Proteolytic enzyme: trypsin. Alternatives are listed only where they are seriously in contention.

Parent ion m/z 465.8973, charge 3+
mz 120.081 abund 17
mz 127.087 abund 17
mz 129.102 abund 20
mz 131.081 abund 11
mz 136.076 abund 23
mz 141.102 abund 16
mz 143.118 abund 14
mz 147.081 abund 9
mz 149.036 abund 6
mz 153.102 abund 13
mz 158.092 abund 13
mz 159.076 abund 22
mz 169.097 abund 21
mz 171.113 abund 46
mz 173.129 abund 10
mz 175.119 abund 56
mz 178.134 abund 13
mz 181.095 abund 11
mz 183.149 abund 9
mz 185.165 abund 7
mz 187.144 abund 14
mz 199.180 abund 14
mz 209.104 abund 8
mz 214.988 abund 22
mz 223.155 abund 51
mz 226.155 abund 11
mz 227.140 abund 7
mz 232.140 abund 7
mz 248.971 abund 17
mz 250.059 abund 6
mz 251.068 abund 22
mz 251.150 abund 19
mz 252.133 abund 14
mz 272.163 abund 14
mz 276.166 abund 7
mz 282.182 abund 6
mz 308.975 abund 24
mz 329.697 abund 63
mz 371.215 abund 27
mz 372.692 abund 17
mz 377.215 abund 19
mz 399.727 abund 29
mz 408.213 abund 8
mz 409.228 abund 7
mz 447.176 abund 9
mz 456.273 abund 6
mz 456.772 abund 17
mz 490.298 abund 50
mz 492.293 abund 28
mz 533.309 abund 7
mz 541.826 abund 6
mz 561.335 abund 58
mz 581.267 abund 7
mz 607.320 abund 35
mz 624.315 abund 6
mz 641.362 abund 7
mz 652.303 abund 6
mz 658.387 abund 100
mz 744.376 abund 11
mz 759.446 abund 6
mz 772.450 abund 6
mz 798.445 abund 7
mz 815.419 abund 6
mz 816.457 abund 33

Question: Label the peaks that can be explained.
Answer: {"175.119": "y1 +R", "232.140": "y2 +G", "492.293": "y4 +FL", "607.320": "y5 +D", "744.376": "y6 +H", "372.692": "y6 2+", "815.419": "y7 +A", "408.213": "y7 2+", "251.150": "b2 +HI", "581.267": "b6", "652.303": "b7 +A", "158.092": "y1-NH3", "223.155": "a2", "120.081": "Imm-F"}

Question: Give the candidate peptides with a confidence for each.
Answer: HIGTGDAHDFLGR
Reliability: secure

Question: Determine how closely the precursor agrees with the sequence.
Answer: We calculate m/z 465.8970, so the error is +0.7 ppm.